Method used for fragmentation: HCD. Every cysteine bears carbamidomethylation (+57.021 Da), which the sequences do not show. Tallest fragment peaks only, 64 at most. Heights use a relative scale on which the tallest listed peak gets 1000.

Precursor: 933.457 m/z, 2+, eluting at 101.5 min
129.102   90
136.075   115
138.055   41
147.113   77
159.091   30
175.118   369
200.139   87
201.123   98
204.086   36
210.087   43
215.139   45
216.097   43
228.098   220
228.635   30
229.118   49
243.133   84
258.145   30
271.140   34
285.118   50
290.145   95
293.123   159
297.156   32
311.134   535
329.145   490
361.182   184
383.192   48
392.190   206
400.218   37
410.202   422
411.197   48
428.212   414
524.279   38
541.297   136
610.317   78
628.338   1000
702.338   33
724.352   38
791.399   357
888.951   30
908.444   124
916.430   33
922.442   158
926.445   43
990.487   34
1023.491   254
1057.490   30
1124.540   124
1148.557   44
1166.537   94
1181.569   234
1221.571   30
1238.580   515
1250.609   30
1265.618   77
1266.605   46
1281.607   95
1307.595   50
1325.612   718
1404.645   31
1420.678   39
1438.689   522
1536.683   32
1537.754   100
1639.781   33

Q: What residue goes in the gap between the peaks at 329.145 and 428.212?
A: The residue matching the gap of 99.067 is valine (V), residue mass 99.068.

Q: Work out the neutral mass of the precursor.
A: The m/z less the proton mass (1.00728), all multiplied by 2, is 1864.899 Da.

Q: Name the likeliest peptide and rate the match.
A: [Acetyl]-ANTVLSGGTTMYPGIADR [99%]

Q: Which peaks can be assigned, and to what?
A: imm. Y 136.08 | y1+ 175.12 | int(TV) 201.12 | b2-H2O+ 210.09 | int(NT) 216.10 | b2+ 228.10 | int(LSG) 258.15 | y2+ 290.15 | b3-H2O+ 311.13 | b3+ 329.15 | y3+ 361.18 | a4+ 400.22 | b4-H2O+ 410.20 | b4+ 428.21 | b5+ 541.30 | b6-H2O+ 610.32 | y7+ 791.40 | y8+ 922.44 | y9+ 1023.49 | b11-H2O+ 1057.49 | y10+ 1124.54 | y11+ 1181.57 | b12+ 1238.58 | y13-H2O+ 1307.60 | y13+ 1325.61 | y14-H2O+ 1420.68 | y14+ 1438.69 | y15+ 1537.75